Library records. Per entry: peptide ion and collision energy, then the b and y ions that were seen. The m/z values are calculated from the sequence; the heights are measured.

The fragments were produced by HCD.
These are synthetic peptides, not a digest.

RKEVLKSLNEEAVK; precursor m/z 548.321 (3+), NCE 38
147.113 999 y_1
246.181 180 y_2
257.161 90 b_4^2
285.203 40 b_2
317.218 220 y_3
377.750 140 b_6^2
414.246 290 b_3
421.266 280 b_7^2
446.261 130 y_4
477.808 110 b_8^2
513.314 420 b_4
534.830 50 b_9^2
575.304 90 y_5
599.351 80 b_10^2
626.398 779 b_5
663.872 140 b_11^2
689.346 370 y_6
699.391 260 b_12^2
748.925 70 b_13^2
754.493 270 b_6
889.463 420 y_8
1017.557 100 y_9

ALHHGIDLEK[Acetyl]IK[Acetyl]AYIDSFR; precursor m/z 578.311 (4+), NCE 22
315.180 10 b_6^2
319.169 60 y_5^2
322.187 10 y_2
372.693 50 b_7^2
386.208 40 b_10^3
400.701 90 y_6^2
409.219 100 y_3
429.235 40 b_8^2
436.219 30 y_7^2
480.605 519 b_12^3
493.756 40 b_9^2
504.284 250 b_13^3
521.272 90 y_8^2
524.246 589 y_4
558.638 30 b_14^3
577.814 20 y_9^2
578.809 999 b_10^2
596.333 10 b_15^3
635.351 300 b_11^2
637.330 460 y_5
662.867 30 y_10^2
709.372 10 y_17^3
720.404 360 b_12^2
727.388 20 y_11^2
744.379 30 b_7
755.922 679 b_13^2
800.394 440 y_6
837.454 250 b_14^2
857.463 30 b_8
871.431 370 y_7
986.505 50 b_9
1041.536 70 y_8
1156.611 30 b_10
1269.695 10 b_11

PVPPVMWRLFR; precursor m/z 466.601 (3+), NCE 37
175.119 240 y_1
197.128 240 b_2
294.181 50 b_3
322.187 20 y_2
435.271 40 y_3
454.750 80 y_6^2
504.284 120 y_7^2
552.810 999 y_8^2
601.337 709 y_9^2
621.343 10 b_6
650.871 20 y_10^2
777.452 20 y_5
908.492 30 y_6
1104.614 50 y_8

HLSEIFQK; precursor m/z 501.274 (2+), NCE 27
147.113 270 y_1
251.150 999 b_2
275.171 160 y_2
338.182 50 b_3
364.192 40 b_6^2
422.240 170 y_3
467.225 160 b_4
535.324 90 y_4
580.309 380 b_5
664.366 40 y_5
727.377 260 b_6
751.398 789 y_6
855.436 120 b_7
864.483 330 y_7

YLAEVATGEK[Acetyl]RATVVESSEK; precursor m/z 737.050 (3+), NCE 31
147.113 100 y_1
276.155 30 y_2
277.155 300 b_2
348.192 80 b_3
363.187 60 y_3
450.219 120 y_4
477.234 70 b_4
579.262 80 y_5
638.349 30 y_11^2
647.340 30 b_6
678.330 30 y_6
731.381 160 y_13^2
777.399 20 y_7
781.905 270 y_14^2
817.423 609 y_15^2
866.957 420 y_16^2
931.479 370 y_17^2
949.484 30 y_9
966.997 999 y_18^2
967.497 470 b_18^2
1023.539 80 y_19^2

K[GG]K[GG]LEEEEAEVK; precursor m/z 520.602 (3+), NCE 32
147.113 470 y_1
246.181 809 y_2
299.687 70 b_3^2
364.208 90 b_4^2
375.224 230 y_3
446.261 729 y_4
485.283 370 b_2
575.304 959 y_5
598.367 410 b_3
659.330 100 y_10^2
704.346 879 y_6
727.410 190 b_4
833.389 999 y_7
856.452 120 b_5
962.431 320 y_8
1075.515 90 y_9

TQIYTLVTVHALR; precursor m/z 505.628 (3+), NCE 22
230.114 549 b_2
248.653 20 y_4^2
343.198 160 b_3
348.711 50 y_6^2
398.245 40 y_7^2
454.787 30 y_8^2
505.311 619 y_9^2
586.843 500 y_10^2
595.367 40 y_5
643.385 999 y_11^2
696.415 80 y_6
707.414 30 y_12^2
795.484 60 y_7
908.568 30 y_8
1009.615 40 y_9

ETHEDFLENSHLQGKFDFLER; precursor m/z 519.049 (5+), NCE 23
175.119 10 y_1
304.162 20 y_2
417.246 10 y_3
463.914 20 y_11^3
492.925 40 y_12^3
506.267 20 y_8^2
530.939 310 y_13^3
564.314 40 y_4
570.296 30 y_9^2
573.953 999 y_14^3
611.648 330 y_15^3
612.226 30 b_5
626.838 30 y_10^2
660.671 30 y_16^3
679.341 30 y_5
695.367 30 y_11^2
738.883 30 y_12^2
759.294 110 b_6
795.905 20 y_13^2
826.409 30 y_6
860.426 10 y_14^2

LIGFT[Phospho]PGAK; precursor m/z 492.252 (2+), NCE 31
147.113 40 y_1
218.150 30 y_2
227.175 190 b_2
275.171 20 y_3
284.197 20 b_3
350.657 10 y_6^2
372.224 999 y_4
435.710 20 y_8^2
553.238 30 y_5
700.307 40 y_6
757.328 979 y_7
870.412 120 y_8

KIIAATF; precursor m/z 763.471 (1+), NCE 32
166.086 120 y_1
242.186 140 b_2
267.134 320 y_2
355.270 689 b_3
426.307 729 b_4
497.345 999 b_5
522.292 180 y_5
598.392 559 b_6